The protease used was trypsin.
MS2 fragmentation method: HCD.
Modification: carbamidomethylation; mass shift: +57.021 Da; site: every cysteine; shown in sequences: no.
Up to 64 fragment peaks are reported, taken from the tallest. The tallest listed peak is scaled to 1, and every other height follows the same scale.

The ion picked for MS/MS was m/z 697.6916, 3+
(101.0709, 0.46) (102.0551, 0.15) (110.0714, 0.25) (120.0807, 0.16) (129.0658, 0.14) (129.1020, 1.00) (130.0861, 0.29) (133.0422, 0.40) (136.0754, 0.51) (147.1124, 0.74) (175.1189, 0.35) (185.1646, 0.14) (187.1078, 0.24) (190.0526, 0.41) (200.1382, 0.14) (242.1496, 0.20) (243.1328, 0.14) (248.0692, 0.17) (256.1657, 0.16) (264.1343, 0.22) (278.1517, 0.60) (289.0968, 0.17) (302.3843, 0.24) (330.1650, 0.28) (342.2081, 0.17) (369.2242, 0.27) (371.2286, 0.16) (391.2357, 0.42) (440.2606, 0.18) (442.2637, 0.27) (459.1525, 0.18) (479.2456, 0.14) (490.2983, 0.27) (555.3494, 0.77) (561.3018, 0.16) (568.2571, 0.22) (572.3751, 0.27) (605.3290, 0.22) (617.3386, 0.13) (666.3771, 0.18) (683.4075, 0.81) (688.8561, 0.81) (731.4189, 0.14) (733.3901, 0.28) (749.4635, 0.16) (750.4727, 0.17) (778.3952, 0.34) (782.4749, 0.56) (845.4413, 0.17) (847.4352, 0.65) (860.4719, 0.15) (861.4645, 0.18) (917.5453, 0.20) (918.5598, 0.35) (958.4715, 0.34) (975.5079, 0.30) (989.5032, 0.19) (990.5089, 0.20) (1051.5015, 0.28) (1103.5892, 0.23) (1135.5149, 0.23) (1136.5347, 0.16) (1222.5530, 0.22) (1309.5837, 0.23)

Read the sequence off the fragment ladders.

The uncharged mass of the precursor at m/z 697.6916 (3+) is 2090.053 Da.

For the y series, read from the C-terminus and start from water plus a proton (19.018):
y1 147.1124: +128.0946 = K
y2 278.1517: +131.0393 = M
y3 391.2357: +113.0840 = L/I
y4 490.2983: +99.0626 = V
y5 605.3290: +115.0307 = D
y6 733.3901: +128.0611 = Q
y7 847.4352: +114.0451 = N
y9 1135.5149: +288.0797 = tentatively C(+57.02) + Q, order unknown
y10 1222.5530: +87.0381 = S
y11 1309.5837: +87.0307 = S
Subtract the last y ion from the whole peptide (MH+): 781.48 = a stretch of undetermined residues

Start at 1.007 (a proton) and follow the b series from the N-terminus:
b ion 371.2286: +370.2213 = a stretch of undetermined residues
b ion 442.2637: +71.0351 = A
b ion 555.3494: +113.0857 = L/I
b ion 683.4075: +128.0581 = Q
b ion 782.4749: +99.0674 = V

Sequence with mass gaps: [370.2213 Da]ALQVSS[288.0797 Da]NQDVLMK. Each L may be isoleucine.

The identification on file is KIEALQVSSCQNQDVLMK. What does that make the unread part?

KIE accounts for the 370.2213 gap (calc. 370.222).
C(+57.02)Q accounts for the 288.0797 gap (calc. 288.089).
Its calculated mass is 2090.050 Da, and the precursor gives 2090.053.

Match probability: 0.99
Assignments: [(129.1020, "y1-H2O"), (683.4075, "b6"), (555.3494, "b5"), (147.1124, "y1"), (847.4352, "y7"), (278.1517, "y2"), (782.4749, "b7"), (101.0709, "Q immonium"), (391.2357, "y3"), (133.0422, "C(cam) immonium"), (958.4715, "y8-NH3"), (130.0861, "y1-NH3"), (733.3901, "y6"), (490.2983, "y4"), (442.2637, "b4"), (187.1078, "int. VS"), (1309.5837, "y11"), (1135.5149, "y9"), (1222.5530, "y10"), (568.2571, "y9(2+)"), (605.3290, "y5"), (242.1496, "int. LQ"), (666.3771, "b6-NH3"), (342.2081, "b6(2+)"), (289.0968, "int. CQ"), (248.0692, "int. SC"), (1136.5347, "y9 13C"), (371.2286, "b3"), (102.0551, "E immonium"), (479.2456, "y8-H2O(2+)"), (243.1328, "int. IE")]